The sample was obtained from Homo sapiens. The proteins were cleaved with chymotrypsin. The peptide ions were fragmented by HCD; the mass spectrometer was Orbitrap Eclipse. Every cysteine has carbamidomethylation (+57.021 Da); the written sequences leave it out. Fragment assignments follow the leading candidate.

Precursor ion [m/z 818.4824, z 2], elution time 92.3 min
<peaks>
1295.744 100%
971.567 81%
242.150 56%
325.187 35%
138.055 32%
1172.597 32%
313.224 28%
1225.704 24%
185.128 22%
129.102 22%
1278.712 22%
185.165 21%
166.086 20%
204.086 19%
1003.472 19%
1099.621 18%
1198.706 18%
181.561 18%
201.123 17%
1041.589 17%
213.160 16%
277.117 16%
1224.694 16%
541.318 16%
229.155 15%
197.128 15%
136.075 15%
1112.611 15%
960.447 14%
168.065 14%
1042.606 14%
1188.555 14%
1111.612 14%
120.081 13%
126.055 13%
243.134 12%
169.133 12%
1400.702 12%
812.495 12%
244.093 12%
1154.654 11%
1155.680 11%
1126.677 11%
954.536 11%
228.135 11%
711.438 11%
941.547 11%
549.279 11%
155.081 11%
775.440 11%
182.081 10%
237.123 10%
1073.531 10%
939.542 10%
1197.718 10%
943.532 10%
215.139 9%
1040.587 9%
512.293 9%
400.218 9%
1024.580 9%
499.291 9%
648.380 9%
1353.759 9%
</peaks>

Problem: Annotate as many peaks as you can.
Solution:
| m/z | ion |
|---|---|
| 136.075 | immonium Y |
| 185.128 | b2 |
| 228.135 | int AGV |
| 242.150 | b3 |
| 325.187 | int PVQ |
| 549.279 | y4 |
| 648.380 | y11²⁺ |
| 775.440 | y6 |
| 954.536 | y8-NH3 |
| 971.567 | y8 |
| 1099.621 | y9 |
| 1198.706 | y10 |
| 1278.712 | y11-NH3 |
| 1295.744 | y11 |

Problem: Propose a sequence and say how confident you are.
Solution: IAGVPVQPVLIRYPN
Estimated probability: 99%

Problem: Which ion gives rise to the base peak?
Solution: Identity of m/z 1295.744: y11 - the last 11 residues (PVQPVLIRYPN), charge 1+.

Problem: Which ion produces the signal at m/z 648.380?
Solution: You are looking at y11²⁺ at m/z 648.380, which corresponds to the last 11 residues (PVQPVLIRYPN), charge 2+.